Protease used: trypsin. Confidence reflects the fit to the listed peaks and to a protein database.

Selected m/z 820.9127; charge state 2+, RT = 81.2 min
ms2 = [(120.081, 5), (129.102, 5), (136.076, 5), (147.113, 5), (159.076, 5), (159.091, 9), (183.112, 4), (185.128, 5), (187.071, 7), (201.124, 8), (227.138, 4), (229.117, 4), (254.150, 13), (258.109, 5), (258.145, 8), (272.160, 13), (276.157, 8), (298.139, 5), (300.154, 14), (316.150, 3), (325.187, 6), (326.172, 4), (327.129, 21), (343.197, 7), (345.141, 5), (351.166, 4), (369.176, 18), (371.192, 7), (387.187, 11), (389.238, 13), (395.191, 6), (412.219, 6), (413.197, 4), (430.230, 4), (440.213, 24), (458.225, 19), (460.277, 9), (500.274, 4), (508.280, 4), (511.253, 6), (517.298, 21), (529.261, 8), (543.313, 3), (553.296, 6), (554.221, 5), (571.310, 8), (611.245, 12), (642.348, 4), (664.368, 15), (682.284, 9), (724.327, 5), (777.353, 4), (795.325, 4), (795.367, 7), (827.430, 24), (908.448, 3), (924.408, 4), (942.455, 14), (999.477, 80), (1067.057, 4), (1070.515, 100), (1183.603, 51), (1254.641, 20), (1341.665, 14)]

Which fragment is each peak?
{"147.113": "y1", "276.157": "y2", "389.238": "y3", "460.277": "y4", "517.298": "y5", "664.368": "y6", "827.430": "y7", "942.455": "y8", "999.477": "y9", "1070.515": "y10", "1183.603": "y11", "1254.641": "y12", "1341.665": "y13", "187.071": "b2", "300.154": "b3", "387.187": "b4", "458.225": "b5", "571.310": "b6", "642.348": "b7", "129.102": "y1-18", "258.145": "y2-18", "500.274": "y5-17", "369.176": "b4-18", "440.213": "b5-18", "553.296": "b6-18", "159.076": "a2", "272.160": "a3", "430.230": "a5", "543.313": "a6", "183.112": "int LS-18", "185.128": "int AL", "201.124": "int LS", "229.117": "int DL", "298.139": "int DLS-18", "316.150": "int DLS", "343.197": "int SALA", "371.192": "int GAIE", "120.081": "Imm-F", "136.076": "Imm-Y"}

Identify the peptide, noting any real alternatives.
ADLSALAGDYFGAIEK - 99%

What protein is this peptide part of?
Vesicular-fusion protein SEC17 (SMACR_02395, A0A8S8ZJ07), residues 165 to 180.

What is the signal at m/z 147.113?
The peak at m/z 147.113 is assigned to y1, which represents the last residue (K), charge 1+.